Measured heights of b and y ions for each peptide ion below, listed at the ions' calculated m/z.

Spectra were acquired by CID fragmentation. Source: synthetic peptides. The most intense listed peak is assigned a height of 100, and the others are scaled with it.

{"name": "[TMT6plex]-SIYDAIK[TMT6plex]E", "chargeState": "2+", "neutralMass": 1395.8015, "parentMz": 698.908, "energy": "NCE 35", "mz_array": [317.202, 402.737, 430.286, 484.269, 505.318, 540.811, 593.350, 618.402, 689.440, 708.377, 779.414, 804.466, 892.498, 967.530, 1080.614], "intensity_array": [35, 15, 31, 5, 47, 14, 28, 20, 97, 100, 17, 20, 16, 22, 8], "label": ["b1", "y5^2", "b2", "y6^2", "y2", "y7^2", "b3", "y3", "y4", "b4", "b5", "y5", "b6", "y6", "y7"]}

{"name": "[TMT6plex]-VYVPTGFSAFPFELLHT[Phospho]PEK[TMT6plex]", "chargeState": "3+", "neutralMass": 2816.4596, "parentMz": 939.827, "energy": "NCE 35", "mz_array": [301.689, 329.239, 376.276, 460.726, 492.302, 505.318, 517.268, 573.810, 591.370, 602.371, 638.331, 688.423, 711.865, 760.392, 783.385, 789.471, 833.926, 846.492, 869.444, 912.960, 920.444, 986.495, 993.561, 1015.005, 1018.048, 1033.528, 1065.529, 1080.593, 1108.555, 1114.056, 1146.612, 1151.630, 1157.082, 1163.590, 1221.603, 1245.121, 1275.655, 1298.698, 1422.723, 1519.776, 1671.862, 1784.946], "intensity_array": [5, 3, 24, 5, 13, 6, 3, 4, 29, 48, 2, 6, 15, 19, 11, 16, 13, 100, 9, 51, 46, 4, 9, 4, 5, 8, 30, 7, 10, 30, 6, 7, 5, 6, 14, 4, 3, 30, 6, 6, 3, 2], "label": ["y3^2", "b1", "y1", "y5^2", "b2", "y2", "y6^2", "y7^2", "b3", "y3", "y8^2", "b4", "y9^2", "y10^2", "y4", "b5", "y11^2", "b6", "y12^2", "y13^2", "y5", "y14^2", "b7", "y15^2", "b16^2", "y6", "y16^2", "b8", "b17^2", "y17^2", "y7", "b9", "b18^2", "y18^2", "b19^2", "y19^2", "y8", "b10", "y9", "y10", "b13", "b14"]}

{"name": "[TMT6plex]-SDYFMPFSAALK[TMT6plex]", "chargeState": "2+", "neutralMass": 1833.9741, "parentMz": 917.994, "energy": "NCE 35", "mz_array": [317.202, 376.276, 432.229, 433.271, 489.360, 560.397, 595.292, 631.434, 718.466, 742.361, 759.897, 865.534, 873.401, 962.587, 970.454, 1093.628, 1117.523, 1204.555, 1240.696, 1275.592, 1346.629, 1403.760, 1459.713, 1518.786], "intensity_array": [3, 22, 38, 4, 15, 11, 16, 7, 11, 44, 1, 6, 83, 100, 3, 27, 7, 4, 16, 7, 15, 35, 13, 6], "label": ["b1", "y1", "b2", "y6^2", "y2", "y3", "b3", "y4", "y5", "b4", "y11^2", "y6", "b5", "y7", "b6", "y8", "b7", "b8", "y9", "b9", "b10", "y10", "b11", "y11"]}

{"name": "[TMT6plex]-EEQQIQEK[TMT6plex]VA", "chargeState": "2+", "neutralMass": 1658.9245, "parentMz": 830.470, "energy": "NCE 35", "mz_array": [359.213, 488.255, 546.381, 586.845, 616.314, 651.367, 675.424, 736.411, 744.373, 785.946, 803.482, 857.457, 916.567, 985.515, 1044.625, 1114.558, 1172.684, 1301.726], "intensity_array": [10, 15, 14, 3, 9, 2, 13, 83, 20, 100, 20, 15, 11, 10, 7, 16, 11, 9], "label": ["b1", "b2", "y3", "y8^2", "b3", "y9^2", "y4", "b8^2", "b4", "b9^2", "y5", "b5", "y6", "b6", "y7", "b7", "y8", "y9"]}

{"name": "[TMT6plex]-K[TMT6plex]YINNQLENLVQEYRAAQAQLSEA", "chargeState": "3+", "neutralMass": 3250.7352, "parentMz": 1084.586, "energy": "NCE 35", "mz_array": [489.313, 522.775, 546.334, 547.272, 587.428, 604.307, 610.364, 618.309, 666.906, 731.427, 732.857, 746.368, 750.491, 782.392, 788.448, 817.405, 838.934, 844.990, 863.576, 888.442, 894.525, 895.955, 958.554, 960.477, 977.618, 1017.019, 1023.075, 1044.543, 1091.661, 1104.607, 1138.069, 1182.657, 1195.091, 1207.607, 1218.176, 1219.720, 1251.633, 1253.695, 1317.724, 1332.804, 1336.649, 1353.242, 1417.272, 1461.847, 1464.708, 1473.814, 1517.330, 1563.776, 1575.890, 1676.860, 1688.974, 1788.042, 1790.903, 1919.946], "intensity_array": [15, 9, 5, 4, 13, 2, 13, 4, 15, 31, 4, 5, 24, 5, 58, 9, 11, 53, 31, 5, 67, 15, 20, 20, 36, 11, 35, 44, 4, 9, 4, 38, 4, 18, 27, 9, 4, 73, 100, 4, 15, 85, 35, 9, 16, 29, 4, 11, 2, 2, 2, 2, 2, 2], "label": ["b4^2", "y10^2", "b5^2", "y5", "b1", "y11^2", "b6^2", "y6", "b7^2", "b8^2", "y13^2", "y7", "b2", "y14^2", "b9^2", "y8", "y15^2", "b10^2", "b3", "y9", "b11^2", "y16^2", "b12^2", "y17^2", "b4", "y18^2", "b13^2", "y10", "b5", "b14^2", "y20^2", "b15^2", "y21^2", "y11", "b16^2", "b6", "y22^2", "b17^2", "b18^2", "b7", "y12", "b19^2", "b20^2", "b8", "y13", "b21^2", "b22^2", "y14", "b9", "y15", "b10", "b11", "y16", "y17"]}

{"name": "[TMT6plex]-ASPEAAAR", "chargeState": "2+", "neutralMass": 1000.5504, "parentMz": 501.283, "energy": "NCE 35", "mz_array": [175.119, 246.156, 301.207, 317.193, 388.239, 485.292, 517.273, 614.335, 685.372, 701.358, 756.409, 827.446], "intensity_array": [18, 3, 16, 3, 87, 5, 2, 100, 27, 25, 36, 38], "label": ["y1", "y2", "b1", "y3", "b2", "b3", "y5", "b4", "b5", "y7", "b6", "b7"]}

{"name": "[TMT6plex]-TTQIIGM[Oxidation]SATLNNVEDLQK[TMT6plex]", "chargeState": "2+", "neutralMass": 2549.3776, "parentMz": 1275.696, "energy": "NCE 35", "mz_array": [376.276, 432.266, 504.334, 560.324, 617.418, 673.408, 732.445, 786.492, 843.514, 861.488, 882.954, 960.556, 990.549, 996.038, 1060.067, 1074.599, 1077.581, 1148.618, 1188.642, 1249.666, 1301.726, 1362.750, 1402.774, 1473.811, 1476.793, 1560.843, 1590.836, 1689.904, 1707.878, 1764.900, 1818.947, 1877.984, 1933.974, 1991.068], "intensity_array": [13, 8, 18, 59, 93, 86, 39, 100, 46, 36, 1, 18, 21, 3, 2, 30, 15, 22, 69, 20, 38, 14, 53, 31, 14, 52, 7, 14, 7, 47, 12, 21, 28, 6], "label": ["y1", "b2", "y2", "b3", "y3", "b4", "y4", "b5", "b6", "y5", "y14^2", "y6", "b7", "y16^2", "y17^2", "y7", "b8", "b9", "y8", "b10", "y9", "b11", "y10", "y11", "b12", "y12", "b13", "b14", "y13", "y14", "b15", "y15", "b16", "y16"]}

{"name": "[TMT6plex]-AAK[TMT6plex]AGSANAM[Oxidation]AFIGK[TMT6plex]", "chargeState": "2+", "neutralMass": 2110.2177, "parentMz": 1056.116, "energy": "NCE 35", "mz_array": [301.207, 372.244, 376.276, 433.297, 546.381, 565.340, 600.859, 674.376, 693.450, 709.895, 729.502, 764.487, 783.429, 800.539, 839.971, 857.561, 868.482, 870.498, 906.016, 911.522, 944.593, 982.559, 1015.630, 1096.602, 1129.673, 1167.639, 1200.710, 1254.671, 1311.693, 1347.745, 1382.730, 1418.783, 1565.851, 1678.935, 1735.957, 1739.988, 1811.025], "intensity_array": [1, 3, 12, 53, 28, 2, 4, 6, 26, 8, 42, 20, 10, 26, 13, 11, 4, 11, 24, 4, 17, 7, 100, 11, 17, 4, 19, 6, 22, 9, 22, 11, 20, 36, 10, 4, 6], "label": ["b1", "b2", "y1", "y2", "y3", "b8^2", "b9^2", "b10^2", "y4", "b11^2", "b3", "y5", "b12^2", "b4", "b13^2", "b5", "b14^2", "y13^2", "y14^2", "y6", "b6", "y7", "b7", "y8", "b8", "y9", "b9", "y10", "y11", "b10", "y12", "b11", "b12", "b13", "b14", "y13", "y14"]}